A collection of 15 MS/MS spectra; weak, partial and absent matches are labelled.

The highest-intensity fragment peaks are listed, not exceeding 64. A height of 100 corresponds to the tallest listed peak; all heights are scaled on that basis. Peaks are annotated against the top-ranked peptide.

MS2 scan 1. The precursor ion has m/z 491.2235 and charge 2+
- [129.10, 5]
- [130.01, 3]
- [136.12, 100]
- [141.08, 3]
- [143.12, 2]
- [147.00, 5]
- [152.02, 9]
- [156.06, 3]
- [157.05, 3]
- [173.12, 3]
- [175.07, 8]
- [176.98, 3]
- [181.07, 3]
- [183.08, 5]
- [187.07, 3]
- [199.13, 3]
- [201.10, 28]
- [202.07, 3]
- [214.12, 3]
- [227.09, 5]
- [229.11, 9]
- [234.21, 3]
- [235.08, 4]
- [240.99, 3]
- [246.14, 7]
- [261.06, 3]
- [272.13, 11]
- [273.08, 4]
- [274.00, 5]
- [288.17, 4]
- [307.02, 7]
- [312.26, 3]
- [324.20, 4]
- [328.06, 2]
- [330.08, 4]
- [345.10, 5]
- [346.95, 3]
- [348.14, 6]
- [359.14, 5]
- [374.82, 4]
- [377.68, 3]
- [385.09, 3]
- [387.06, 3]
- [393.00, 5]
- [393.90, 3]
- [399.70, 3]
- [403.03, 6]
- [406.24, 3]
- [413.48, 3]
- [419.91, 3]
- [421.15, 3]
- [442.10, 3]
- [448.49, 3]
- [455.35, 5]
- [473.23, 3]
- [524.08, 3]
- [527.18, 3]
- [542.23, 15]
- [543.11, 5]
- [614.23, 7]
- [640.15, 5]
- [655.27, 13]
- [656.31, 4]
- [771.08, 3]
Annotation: 175.07 y(1) +R, 272.13 y(2) +P, 359.14 y(3) +S, 473.23 y(4) +N, 640.15 y(5) +S[+79.9663], 229.11 b(2) +DL, 542.23 y(5)-H3PO4, 655.27 y(6)-H3PO4, 324.20 b(3)-H2O, 201.10 a(2), 543.11 y(5)-H3PO4 13C, 656.31 y(6)-H3PO4 13C
Rank 1: DLIS[+79.9663]NSPR
Match probability: 85%
Close rivals: DLISNS[+79.9663]PR, probability 15%
Chemical formula: C37H65N12O17P; Bonds covered: 6 of 7

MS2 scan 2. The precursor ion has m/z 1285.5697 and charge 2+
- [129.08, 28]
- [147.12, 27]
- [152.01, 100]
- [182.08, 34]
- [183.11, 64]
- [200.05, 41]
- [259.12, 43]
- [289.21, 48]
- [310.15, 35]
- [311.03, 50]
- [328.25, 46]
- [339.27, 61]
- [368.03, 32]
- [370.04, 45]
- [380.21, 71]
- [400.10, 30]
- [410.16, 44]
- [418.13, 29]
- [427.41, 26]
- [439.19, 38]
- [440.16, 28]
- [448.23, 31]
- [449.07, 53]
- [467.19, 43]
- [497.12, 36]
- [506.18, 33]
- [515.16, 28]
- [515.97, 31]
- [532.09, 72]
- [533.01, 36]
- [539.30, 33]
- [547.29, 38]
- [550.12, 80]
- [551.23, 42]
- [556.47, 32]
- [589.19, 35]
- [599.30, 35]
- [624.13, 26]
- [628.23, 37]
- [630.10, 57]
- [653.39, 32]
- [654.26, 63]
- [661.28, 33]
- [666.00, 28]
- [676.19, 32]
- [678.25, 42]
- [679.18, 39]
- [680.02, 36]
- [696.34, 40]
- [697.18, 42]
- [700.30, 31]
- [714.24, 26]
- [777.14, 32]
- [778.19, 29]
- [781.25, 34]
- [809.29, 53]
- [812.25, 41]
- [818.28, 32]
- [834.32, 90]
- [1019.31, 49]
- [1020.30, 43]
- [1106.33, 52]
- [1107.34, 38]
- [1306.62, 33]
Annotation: none
Rank 1: not identified

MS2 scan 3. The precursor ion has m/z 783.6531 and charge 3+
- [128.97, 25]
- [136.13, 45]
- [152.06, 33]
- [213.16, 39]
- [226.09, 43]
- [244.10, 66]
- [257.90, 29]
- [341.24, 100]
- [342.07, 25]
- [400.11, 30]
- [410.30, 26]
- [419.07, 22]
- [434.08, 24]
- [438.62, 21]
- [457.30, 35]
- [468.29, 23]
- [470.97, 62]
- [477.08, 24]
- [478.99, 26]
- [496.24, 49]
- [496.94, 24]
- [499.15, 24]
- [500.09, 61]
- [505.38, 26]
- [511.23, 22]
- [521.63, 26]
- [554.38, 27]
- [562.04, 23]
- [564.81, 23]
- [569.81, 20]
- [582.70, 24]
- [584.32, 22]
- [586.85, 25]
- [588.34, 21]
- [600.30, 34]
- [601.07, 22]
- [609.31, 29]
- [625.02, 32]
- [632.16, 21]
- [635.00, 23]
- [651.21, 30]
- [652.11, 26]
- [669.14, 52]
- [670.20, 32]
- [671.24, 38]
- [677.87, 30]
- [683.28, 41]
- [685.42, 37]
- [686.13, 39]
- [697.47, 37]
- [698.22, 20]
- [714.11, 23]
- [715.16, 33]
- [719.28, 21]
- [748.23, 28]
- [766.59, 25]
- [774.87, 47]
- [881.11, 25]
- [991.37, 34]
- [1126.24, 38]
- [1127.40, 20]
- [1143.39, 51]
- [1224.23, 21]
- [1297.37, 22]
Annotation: none
Rank 1: none found

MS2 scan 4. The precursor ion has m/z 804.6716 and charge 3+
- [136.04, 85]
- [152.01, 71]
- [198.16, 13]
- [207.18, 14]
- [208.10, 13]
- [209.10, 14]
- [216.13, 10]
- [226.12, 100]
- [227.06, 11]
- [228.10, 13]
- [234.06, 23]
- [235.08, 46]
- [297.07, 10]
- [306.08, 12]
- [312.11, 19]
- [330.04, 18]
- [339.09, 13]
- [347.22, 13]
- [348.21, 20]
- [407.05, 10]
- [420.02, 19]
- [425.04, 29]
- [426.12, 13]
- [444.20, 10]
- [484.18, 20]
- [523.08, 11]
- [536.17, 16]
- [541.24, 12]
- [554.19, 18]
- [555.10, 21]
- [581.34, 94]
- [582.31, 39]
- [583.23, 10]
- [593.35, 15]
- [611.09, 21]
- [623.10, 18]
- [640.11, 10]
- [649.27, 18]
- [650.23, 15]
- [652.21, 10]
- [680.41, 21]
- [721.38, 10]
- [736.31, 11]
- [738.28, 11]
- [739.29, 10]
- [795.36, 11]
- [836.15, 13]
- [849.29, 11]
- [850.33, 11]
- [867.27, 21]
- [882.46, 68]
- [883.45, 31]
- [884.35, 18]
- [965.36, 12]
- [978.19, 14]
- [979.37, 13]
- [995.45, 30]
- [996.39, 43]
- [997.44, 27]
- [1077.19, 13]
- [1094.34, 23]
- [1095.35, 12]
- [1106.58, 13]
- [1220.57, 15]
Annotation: none
Rank 1: no confident match

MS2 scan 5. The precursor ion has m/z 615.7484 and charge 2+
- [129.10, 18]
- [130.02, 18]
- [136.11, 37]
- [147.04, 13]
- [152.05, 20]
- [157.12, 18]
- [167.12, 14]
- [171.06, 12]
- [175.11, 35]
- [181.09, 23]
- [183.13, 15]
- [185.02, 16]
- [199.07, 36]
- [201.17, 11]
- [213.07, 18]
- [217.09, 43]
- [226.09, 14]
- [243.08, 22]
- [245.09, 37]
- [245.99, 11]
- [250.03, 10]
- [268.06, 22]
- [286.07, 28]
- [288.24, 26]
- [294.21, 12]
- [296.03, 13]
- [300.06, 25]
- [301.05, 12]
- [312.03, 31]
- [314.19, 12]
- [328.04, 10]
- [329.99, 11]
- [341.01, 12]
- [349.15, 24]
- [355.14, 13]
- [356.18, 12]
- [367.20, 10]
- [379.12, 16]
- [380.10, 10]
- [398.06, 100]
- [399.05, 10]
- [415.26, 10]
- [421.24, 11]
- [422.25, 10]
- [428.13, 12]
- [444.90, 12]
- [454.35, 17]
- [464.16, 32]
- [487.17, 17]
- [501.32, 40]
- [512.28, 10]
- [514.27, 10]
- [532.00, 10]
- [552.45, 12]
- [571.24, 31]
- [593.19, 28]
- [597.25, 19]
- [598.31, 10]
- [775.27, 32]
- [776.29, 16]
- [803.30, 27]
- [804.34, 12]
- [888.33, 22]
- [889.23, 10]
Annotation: none
Rank 1: no confident match

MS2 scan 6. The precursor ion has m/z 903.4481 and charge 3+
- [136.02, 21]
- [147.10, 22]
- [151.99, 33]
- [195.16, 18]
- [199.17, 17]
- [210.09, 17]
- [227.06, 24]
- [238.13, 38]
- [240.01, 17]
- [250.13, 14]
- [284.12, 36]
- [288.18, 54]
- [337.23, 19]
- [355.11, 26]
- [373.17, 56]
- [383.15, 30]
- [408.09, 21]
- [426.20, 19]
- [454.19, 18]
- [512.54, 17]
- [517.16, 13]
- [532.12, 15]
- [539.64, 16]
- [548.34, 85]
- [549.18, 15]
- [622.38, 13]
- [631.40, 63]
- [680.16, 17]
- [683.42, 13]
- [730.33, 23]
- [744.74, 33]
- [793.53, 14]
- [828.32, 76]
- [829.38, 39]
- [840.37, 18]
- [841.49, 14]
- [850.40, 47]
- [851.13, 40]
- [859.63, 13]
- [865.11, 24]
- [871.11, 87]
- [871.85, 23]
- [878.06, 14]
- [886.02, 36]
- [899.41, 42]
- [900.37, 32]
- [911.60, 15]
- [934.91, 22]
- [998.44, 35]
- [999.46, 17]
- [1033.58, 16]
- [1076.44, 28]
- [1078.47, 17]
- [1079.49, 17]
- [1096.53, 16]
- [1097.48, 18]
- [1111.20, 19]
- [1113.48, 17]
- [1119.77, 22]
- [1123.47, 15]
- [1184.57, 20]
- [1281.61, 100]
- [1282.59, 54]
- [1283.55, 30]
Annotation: 147.10 y(1) +K, 373.17 y(3) +PE, 517.16 y(5) +GS, 840.37 y(8) +PLL, 911.60 y(9) +A, 1123.47 y(11) +PD, 865.11 y(16)++, 548.34 b(9)++, 793.53 b(13)++, 899.41 b(15)++ +PD, 1096.53 b(19)++, 1281.61 b(23)++, 355.11 y(3)-H2O, 1078.47 b(9)-NH3, 631.40 b(11)-H3PO4++, 850.40 b(15)-H3PO4++, 886.02 b(16)-H3PO4++, 1076.44 b(20)-H3PO4++, 1119.77 b(21)-H3PO4++, 680.16 b(12)-H3PO4++ or b(11)++, 934.91 b(16)++ or b(17)-H3PO4++, 871.11 parent-H3PO4+++
Rank 1: RLEQTPVRDPS[+79.9663]PEPDAPLLGSPEK
Match probability: 95%
Chemical formula: C114H187N32O42P; Bonds covered: 8 of 23

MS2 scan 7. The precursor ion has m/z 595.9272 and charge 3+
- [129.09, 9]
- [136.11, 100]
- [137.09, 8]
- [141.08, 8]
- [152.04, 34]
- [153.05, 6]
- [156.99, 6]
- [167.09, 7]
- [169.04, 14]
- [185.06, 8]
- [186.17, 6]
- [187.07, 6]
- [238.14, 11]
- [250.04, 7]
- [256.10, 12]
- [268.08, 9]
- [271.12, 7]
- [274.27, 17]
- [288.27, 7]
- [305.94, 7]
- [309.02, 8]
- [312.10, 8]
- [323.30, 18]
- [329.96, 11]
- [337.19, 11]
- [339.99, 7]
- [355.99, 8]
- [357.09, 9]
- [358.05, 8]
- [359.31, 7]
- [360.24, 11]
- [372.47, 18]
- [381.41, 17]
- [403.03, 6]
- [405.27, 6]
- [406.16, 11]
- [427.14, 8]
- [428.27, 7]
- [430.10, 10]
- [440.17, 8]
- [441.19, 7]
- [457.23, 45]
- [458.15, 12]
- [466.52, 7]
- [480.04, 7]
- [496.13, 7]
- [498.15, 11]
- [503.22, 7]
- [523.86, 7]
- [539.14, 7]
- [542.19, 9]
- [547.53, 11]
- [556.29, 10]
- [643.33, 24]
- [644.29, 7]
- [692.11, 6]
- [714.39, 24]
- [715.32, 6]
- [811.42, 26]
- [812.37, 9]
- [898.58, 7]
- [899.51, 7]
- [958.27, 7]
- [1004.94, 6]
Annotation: 152.04 y(2)++ +QR, 360.24 y(3) +G, 457.23 y(4) +P, 556.29 y(5) +V, 643.33 y(6) +S, 714.39 y(7) +A, 811.42 y(8) +P, 406.16 y(8)++, 271.12 b(2) +RN, 136.11 b(2)++, 440.17 y(4)-NH3, 427.14 b(4)-H2O, 355.99 b(7)-H3PO4++, 958.27 b(8)-NH3, 129.09 a(1), 458.15 y(4) 13C, 644.29 y(6) 13C, 715.32 y(7) 13C, 812.37 y(8) 13C
Rank 1: RNSSS[+79.9663]PVS[+79.9663]PASVPGQR
Match probability: 45%
Close rivals: RNSS[+79.9663]S[+79.9663]PVSPASVPGQR, probability 25%; RNS[+79.9663]SS[+79.9663]PVSPASVPGQR, probability 15%; RNSS[+79.9663]SPVS[+79.9663]PASVPGQR, probability 10%

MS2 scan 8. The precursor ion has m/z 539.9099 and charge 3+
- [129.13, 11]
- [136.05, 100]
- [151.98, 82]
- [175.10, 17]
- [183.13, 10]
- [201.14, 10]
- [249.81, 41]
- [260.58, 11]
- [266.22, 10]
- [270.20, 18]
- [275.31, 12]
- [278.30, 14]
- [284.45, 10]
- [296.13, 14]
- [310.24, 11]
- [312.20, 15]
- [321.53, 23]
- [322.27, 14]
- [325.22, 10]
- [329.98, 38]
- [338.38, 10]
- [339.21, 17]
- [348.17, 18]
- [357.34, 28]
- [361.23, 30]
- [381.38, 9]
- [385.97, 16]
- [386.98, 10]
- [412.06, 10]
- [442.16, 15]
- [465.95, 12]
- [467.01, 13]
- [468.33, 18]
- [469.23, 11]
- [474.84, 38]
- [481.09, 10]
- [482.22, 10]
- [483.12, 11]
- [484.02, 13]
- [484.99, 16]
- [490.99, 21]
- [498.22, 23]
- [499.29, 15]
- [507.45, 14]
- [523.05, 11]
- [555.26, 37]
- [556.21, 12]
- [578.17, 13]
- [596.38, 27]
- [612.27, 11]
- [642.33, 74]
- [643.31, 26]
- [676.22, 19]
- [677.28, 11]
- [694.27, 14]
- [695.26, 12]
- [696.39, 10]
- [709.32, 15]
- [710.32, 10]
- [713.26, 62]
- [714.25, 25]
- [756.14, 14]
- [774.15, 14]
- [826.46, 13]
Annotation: 175.10 y(1) +R, 361.23 y(3) +SV, 498.22 y(4) +H, 249.81 y(4)++, 555.26 y(5) +G, 278.30 y(5)++, 642.33 y(6) +S, 713.26 y(7) +A, 357.34 y(7)++, 826.46 y(8) +L, 270.20 b(2) +RL, 136.05 b(2)++, 339.21 b(3)-H3PO4, 694.27 b(6)-H3PO4, 129.13 a(1), 556.21 y(5) 13C, 643.31 y(6) 13C, 714.25 y(7) 13C
Rank 1: RLS[+79.9663]S[+79.9663]TSLASGHSVR
Match probability: 35%
Close rivals: RLS[+79.9663]STS[+79.9663]LASGHSVR, probability 20%; RLSS[+79.9663]TS[+79.9663]LASGHSVR, probability 15%; RLS[+79.9663]ST[+79.9663]SLASGHSVR, probability 10%; none of these, probability 20%

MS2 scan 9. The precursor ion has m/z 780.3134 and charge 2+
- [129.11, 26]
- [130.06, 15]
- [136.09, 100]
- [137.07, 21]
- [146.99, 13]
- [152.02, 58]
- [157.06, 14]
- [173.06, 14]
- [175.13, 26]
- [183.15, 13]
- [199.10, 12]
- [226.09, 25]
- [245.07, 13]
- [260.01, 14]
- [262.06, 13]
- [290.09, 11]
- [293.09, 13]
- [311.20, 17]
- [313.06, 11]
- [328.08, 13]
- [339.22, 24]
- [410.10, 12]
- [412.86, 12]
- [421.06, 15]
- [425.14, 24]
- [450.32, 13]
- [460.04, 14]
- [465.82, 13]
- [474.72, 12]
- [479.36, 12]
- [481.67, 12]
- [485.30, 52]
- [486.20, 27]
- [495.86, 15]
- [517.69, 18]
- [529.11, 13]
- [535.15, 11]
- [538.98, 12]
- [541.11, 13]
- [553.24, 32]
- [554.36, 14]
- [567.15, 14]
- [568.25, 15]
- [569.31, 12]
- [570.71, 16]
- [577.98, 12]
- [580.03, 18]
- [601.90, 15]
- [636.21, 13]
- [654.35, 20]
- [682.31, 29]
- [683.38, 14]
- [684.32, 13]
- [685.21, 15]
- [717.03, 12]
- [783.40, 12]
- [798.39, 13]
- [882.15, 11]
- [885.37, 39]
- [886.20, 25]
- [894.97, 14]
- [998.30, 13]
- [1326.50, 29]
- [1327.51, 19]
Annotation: 175.13 y(1) +R, 262.06 y(2) +S, 425.14 y(3) +Y, 553.24 y(5) +GA, 684.32 y(6) +M, 798.39 y(7) +N, 885.37 y(8) +S, 157.06 y(1)-H2O, 245.07 y(2)-NH3, 313.06 b(2)-H2O, 290.09 b(3)-H3PO4, 554.36 y(5) 13C, 886.20 y(8) 13C
Rank 1: YS[+79.9663]GSSLSNMGAYSR
Match probability: 80%
Close rivals: YSGS[+79.9663]SLSNMGAYSR, probability 10%; YSGSS[+79.9663]LSNMGAYSR, probability 10%

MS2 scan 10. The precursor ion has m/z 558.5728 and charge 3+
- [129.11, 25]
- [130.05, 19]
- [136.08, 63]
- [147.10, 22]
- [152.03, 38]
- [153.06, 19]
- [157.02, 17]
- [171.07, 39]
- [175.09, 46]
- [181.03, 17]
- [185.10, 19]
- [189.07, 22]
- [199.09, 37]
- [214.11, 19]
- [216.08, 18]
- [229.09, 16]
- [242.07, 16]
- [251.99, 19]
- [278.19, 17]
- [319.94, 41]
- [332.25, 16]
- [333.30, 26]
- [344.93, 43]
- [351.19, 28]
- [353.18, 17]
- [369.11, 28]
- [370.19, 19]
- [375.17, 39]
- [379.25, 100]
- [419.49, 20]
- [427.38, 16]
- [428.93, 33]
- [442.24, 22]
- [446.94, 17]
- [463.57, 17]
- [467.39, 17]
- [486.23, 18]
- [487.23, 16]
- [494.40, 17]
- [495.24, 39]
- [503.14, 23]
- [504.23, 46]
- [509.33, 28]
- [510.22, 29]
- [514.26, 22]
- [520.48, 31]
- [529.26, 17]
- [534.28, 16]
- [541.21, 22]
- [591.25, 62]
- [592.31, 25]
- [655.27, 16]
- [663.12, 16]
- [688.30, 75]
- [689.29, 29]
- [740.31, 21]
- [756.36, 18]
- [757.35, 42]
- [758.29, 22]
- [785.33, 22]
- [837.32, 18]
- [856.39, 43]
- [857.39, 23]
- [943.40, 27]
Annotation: 175.09 y(1) +R, 375.17 y(3) +SL, 504.23 y(4) +E, 591.25 y(5) +S, 688.30 y(6) +P, 344.93 y(6)++, 157.02 y(1)-H2O, 486.23 y(4)-H2O, 837.32 y(7)-H2O, 379.25 y(7)-H3PO4++, 943.40 y(9)-H3PO4, 529.26 y(10)-H3PO4++, 189.07 a(2), 592.31 y(5) 13C, 689.29 y(6) 13C
Rank 1: ESSTNNSVS[+79.9663]PSESLR
Match probability: 95%
Chemical formula: C62H105N20O32P; Bonds covered: 5 of 14

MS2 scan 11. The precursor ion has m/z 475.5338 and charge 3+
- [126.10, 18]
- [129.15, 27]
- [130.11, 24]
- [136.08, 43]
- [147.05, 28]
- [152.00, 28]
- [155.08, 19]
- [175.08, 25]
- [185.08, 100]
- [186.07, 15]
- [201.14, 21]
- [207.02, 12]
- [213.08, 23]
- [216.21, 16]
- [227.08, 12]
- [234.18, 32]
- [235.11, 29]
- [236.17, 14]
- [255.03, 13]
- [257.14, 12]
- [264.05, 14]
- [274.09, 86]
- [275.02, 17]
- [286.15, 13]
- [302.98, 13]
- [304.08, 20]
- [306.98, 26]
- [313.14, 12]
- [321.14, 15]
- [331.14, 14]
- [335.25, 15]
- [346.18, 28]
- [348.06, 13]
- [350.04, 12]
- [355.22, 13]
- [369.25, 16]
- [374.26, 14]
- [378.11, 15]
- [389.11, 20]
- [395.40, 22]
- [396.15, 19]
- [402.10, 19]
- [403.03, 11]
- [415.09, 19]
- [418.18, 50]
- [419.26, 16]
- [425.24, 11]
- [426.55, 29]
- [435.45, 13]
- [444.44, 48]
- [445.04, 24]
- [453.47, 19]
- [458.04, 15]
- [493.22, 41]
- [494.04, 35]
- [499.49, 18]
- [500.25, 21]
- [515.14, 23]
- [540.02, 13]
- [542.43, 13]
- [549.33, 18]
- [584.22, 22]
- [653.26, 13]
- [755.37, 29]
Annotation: 147.05 y(1) +K, 234.18 y(2) +S, 321.14 y(3) +S, 418.18 y(4) +P, 425.24 y(7)++ +S[+79.9663]PS[+79.9663], 542.43 y(9)++ +PH, 213.08 b(2) +LV, 185.08 a(2), 493.22 y(9)-H3PO4++ or y(8)++, 419.26 y(4) 13C
Rank 1: LVEPHS[+79.9663]PS[+79.9663]PSSK
Match probability: 99%
Chemical formula: C55H91N15O25P2; Bonds covered: 7 of 11

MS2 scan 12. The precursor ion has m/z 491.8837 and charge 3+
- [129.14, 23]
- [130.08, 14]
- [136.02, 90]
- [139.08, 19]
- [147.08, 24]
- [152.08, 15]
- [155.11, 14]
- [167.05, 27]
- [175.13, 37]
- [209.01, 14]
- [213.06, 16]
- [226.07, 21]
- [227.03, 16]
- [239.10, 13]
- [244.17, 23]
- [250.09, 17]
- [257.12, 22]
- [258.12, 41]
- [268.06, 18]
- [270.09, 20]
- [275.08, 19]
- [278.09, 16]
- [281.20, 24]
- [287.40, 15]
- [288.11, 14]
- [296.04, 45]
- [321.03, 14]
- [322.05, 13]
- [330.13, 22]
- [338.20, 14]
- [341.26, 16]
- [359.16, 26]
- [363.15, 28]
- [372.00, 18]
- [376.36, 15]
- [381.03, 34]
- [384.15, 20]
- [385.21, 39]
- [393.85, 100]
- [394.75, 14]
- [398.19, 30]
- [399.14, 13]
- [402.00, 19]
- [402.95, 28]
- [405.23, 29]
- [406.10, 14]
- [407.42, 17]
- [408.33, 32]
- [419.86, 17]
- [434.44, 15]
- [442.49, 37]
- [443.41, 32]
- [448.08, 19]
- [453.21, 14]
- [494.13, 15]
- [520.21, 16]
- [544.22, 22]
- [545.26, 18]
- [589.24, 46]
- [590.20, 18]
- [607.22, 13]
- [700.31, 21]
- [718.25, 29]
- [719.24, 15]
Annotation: 147.08 y(1) +K, 275.08 y(2) +Q, 544.22 y(5) +GPD, 381.03 b(3) +ENH, 226.07 b(2)-H2O, 363.15 b(3)-H2O, 408.33 b(7)-H2O++, 244.17 b(2) or y(4)++, 494.13 b(4) or b(9)++
Rank 1: ENHLTAS[+79.9663]PGPDQK
Match probability: 65%
Close rivals: ENHLT[+79.9663]ASPGPDQK, probability 30%

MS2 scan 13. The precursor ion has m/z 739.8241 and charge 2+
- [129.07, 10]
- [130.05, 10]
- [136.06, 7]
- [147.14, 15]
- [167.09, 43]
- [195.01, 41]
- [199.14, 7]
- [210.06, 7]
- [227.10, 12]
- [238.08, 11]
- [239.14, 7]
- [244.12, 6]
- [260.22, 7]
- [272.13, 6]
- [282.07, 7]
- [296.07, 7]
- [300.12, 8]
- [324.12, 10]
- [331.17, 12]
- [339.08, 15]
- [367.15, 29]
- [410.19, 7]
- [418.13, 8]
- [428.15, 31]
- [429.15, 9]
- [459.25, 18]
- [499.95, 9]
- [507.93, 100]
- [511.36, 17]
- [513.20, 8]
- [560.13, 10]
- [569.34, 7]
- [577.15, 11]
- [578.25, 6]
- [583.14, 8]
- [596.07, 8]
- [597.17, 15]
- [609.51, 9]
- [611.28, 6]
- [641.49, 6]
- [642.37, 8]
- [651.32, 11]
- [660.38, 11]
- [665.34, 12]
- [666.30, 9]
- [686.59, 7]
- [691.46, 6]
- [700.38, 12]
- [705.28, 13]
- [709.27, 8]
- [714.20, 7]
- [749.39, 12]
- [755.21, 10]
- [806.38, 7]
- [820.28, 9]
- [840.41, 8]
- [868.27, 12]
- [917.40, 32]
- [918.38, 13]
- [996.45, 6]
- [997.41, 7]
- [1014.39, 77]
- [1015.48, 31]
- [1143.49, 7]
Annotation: 147.14 y(1) +K, 260.22 y(2) +L, 331.17 y(3) +A, 418.13 y(4) +S, 705.28 y(7) +SAE, 820.28 y(8) +D, 917.40 y(9) +P, 459.25 y(9)++, 1014.39 y(10) +P, 507.93 y(10)++, 1143.49 y(11) +E, 129.07 y(1)-H2O, 130.05 y(1)-NH3, 996.45 y(10)-H2O, 997.41 y(10)-NH3, 238.08 b(3)-H3PO4, 367.15 b(4)-H3PO4, 918.38 y(9) 13C, 1015.48 y(10) 13C
Rank 1: AS[+79.9663]PEPPDSAESALK
Match probability: 99%
Chemical formula: C59H96N15O27P; Bonds covered: 9 of 13

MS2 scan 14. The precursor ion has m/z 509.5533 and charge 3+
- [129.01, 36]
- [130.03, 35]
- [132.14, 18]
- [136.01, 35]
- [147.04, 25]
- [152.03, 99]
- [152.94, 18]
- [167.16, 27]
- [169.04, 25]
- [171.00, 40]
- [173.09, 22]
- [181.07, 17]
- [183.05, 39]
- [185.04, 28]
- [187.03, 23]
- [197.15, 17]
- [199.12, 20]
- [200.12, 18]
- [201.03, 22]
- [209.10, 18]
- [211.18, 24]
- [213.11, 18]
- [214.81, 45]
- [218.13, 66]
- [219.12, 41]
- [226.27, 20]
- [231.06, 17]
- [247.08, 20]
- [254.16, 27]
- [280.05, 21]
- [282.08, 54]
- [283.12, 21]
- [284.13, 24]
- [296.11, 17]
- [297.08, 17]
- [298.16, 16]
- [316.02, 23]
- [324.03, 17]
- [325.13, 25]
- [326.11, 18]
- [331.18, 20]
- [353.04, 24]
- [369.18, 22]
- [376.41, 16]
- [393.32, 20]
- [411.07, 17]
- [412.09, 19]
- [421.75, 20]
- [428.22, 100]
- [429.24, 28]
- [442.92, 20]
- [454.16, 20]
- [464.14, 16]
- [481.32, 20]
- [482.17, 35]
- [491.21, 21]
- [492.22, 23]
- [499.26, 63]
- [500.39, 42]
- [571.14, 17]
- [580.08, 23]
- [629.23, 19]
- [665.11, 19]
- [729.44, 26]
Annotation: 147.04 y(1) +K, 218.13 y(2) +A, 331.18 y(3) +L, 428.22 y(4) +P, 214.81 y(4)++, 499.26 y(5) +A, 729.44 y(7) +TE, 247.08 b(2) +DM, 129.01 y(1)-H2O, 201.03 y(2)-NH3, 316.02 b(3)-H3PO4, 580.08 b(5)-H2O, 571.14 b(6)-H3PO4, 429.24 y(4) 13C
Rank 1: DMS[+79.9663]PSAETEAPLAK
Match probability: 85%
Close rivals: DMSPS[+79.9663]AETEAPLAK, probability 10%
Chemical formula: C60H100N15O27PS; Bonds covered: 7 of 13

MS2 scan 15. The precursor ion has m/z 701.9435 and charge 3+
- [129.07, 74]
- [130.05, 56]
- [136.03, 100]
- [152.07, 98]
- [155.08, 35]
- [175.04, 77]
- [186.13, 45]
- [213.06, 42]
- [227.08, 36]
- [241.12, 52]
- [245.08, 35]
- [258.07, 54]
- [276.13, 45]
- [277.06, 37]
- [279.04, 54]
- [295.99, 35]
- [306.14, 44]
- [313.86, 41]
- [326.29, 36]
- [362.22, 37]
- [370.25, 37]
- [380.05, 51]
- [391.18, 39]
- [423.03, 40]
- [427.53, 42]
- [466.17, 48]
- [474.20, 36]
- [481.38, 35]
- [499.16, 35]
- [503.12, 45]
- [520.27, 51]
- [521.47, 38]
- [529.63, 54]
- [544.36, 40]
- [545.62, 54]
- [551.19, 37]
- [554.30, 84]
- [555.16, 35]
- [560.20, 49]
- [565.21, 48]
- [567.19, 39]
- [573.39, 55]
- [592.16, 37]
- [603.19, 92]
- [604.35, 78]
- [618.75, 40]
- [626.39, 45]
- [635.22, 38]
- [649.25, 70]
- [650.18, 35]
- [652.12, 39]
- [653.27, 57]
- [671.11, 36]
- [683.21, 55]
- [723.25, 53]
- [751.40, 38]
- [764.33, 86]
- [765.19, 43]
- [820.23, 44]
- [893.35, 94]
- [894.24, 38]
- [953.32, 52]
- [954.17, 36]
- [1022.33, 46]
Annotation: 175.04 y(1) +R, 391.18 y(3) +SE, 520.27 y(4) +E, 649.25 y(5) +E, 764.33 y(6) +D, 893.35 y(7) +E, 1022.33 y(8) +E, 370.25 b(3) +NVR, 751.40 b(6) +S[+79.9663]DV, 953.32 b(8) +SD, 554.30 b(5)-H3PO4, 186.13 a(2), 555.16 b(5)-H3PO4 13C, 650.18 y(5) 13C, 765.19 y(6) 13C, 894.24 y(7) 13C, 954.17 b(8) 13C
Rank 1: NVRS[+79.9663]DVSDQEEDEESER as its M+1 isotope
Match probability: 85%
Close rivals: NVRSDVS[+79.9663]DQEEDEESER as its M+1 isotope, probability 15%
Chemical formula: C77H124N25O42P; Bonds covered: 10 of 16

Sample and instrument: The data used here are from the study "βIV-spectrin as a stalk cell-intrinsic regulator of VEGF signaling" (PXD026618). Material from Mus musculus was analysed. The experiment used Orbitrap Fusion Lumos as its mass spectrometer. The fragment scans are low resolution (about ±0.5 m/z).